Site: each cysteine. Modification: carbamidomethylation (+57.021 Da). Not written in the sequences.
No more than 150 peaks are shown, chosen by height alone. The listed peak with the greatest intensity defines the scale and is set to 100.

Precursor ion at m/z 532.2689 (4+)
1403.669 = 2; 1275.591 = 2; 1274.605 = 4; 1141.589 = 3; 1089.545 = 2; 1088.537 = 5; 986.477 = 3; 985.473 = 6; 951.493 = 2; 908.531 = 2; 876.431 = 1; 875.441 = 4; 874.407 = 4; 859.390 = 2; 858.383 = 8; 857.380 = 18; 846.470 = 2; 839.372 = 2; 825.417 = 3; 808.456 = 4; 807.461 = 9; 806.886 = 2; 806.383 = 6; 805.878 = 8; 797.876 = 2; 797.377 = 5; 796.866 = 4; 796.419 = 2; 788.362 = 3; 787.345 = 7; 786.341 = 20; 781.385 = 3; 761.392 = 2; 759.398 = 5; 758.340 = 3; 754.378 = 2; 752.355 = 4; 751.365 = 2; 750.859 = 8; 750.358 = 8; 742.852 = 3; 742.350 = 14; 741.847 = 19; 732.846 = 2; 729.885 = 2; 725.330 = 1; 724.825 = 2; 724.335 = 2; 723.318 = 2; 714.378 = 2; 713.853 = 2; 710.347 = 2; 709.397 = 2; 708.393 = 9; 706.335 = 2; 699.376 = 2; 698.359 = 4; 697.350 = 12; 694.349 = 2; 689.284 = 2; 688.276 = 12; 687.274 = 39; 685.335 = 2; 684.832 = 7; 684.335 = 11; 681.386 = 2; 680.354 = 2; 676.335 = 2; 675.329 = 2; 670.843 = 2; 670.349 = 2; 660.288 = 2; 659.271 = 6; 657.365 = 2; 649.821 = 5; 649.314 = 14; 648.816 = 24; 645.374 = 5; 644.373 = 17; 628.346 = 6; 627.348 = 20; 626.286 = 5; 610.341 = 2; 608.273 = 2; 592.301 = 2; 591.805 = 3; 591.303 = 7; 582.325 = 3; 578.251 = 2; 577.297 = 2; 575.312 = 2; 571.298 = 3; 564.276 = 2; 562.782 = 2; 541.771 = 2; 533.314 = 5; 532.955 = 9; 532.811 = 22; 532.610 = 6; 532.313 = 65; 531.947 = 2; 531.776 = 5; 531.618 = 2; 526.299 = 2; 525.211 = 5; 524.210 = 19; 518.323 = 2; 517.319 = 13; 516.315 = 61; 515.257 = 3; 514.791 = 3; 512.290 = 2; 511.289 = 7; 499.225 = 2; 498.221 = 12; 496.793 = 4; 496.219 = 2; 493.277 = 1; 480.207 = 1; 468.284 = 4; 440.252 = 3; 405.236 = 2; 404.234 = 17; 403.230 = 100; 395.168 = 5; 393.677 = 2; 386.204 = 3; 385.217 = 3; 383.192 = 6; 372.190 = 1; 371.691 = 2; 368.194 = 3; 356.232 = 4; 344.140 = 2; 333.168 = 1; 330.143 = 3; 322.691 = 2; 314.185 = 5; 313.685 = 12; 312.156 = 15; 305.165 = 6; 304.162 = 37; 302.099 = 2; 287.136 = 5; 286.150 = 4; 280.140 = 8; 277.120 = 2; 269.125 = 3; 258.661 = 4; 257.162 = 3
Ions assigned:
304.162: y(2) +ER
403.230: y(3) +V
516.315: y(4) +L
258.661: y(4)^2
644.373: y(5) +Q
322.691: y(5)^2
759.398: y(6) +D
1141.589: y(10)
571.298: y(10)^2
280.140: b(3) +AHA
395.168: b(4) +D
524.210: b(5) +E
687.274: b(6) +Y
344.140: b(6)^2
786.341: b(7) +V
393.677: b(7)^2
857.380: b(8) +A
985.473: b(9) +K
541.771: b(10)^2 +P
591.303: b(11)^2 +V
648.816: b(12)^2 +D
684.335: b(13)^2 +A
741.847: b(14)^2 +D
805.878: b(15)^2 +Q
286.150: y(2)-H2O
287.136: y(2)-NH3
385.217: y(3)-H2O
386.204: y(3)-NH3
627.348: y(5)-NH3
313.685: y(5)-H2O^2
371.691: y(6)-NH3^2
562.782: y(10)-NH3^2
839.372: b(8)-H2O
675.329: b(13)-H2O^2
732.846: b(14)-H2O^2
796.866: b(15)-H2O^2
496.219: a(5)
302.099: DAD internal
312.156: PVD internal
383.192: PVDA internal
440.252: KPVD internal
498.221: PVDAD internal
305.165: y(2) iso1
314.185: y(5)-H2O^2 iso1
372.190: y(6)-NH3^2 iso1
404.234: y(3) iso1
405.236: y(3) iso2
499.225: PVDAD internal iso1
517.319: y(4) iso1
518.323: y(4) iso2
525.211: b(5) iso1
591.805: b(11)^2 iso1
628.346: y(5)-NH3 iso1
645.374: y(5) iso1
649.314: b(12)^2 iso1
649.821: b(12)^2 iso2
684.832: b(13)^2 iso1
685.335: b(13)^2 iso2
688.276: b(6) iso1
689.284: b(6) iso2
742.350: b(14)^2 iso1
742.852: b(14)^2 iso2
787.345: b(7) iso1
806.383: b(15)^2 iso1
806.886: b(15)^2 iso2
858.383: b(8) iso1
859.390: b(8) iso2
986.477: b(9) iso1
Sequence: AHADEYVAKPVDADQLVER (secure, 99%)
Precursor mass error: +1.2 ppm; Intensity explained: 66%; Cleavages seen: 15 of 18; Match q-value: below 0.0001; Precursor neutral mass: 2125.046 Da
Likely co-fragmented peptide: AGKVTELFAK/2 at m/z 532.31, with b(3) 257.162, b(4) 356.232, y(6) 708.393, y(7) 807.461, b(8) 846.470

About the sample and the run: The sample was obtained from Myxococcus xanthus. Sample details: material: cells; treatment: biotin 100 µM and cephalexin 35 µg/ml; time: 4 h; medium: 1% CTT liquid medium; extract: streptavidin enrichment of biotinylated proteins, on-bead tryptic digest. enzyme=trypsin. Fragmentation: HCD; instrument: Orbitrap Exploris 480.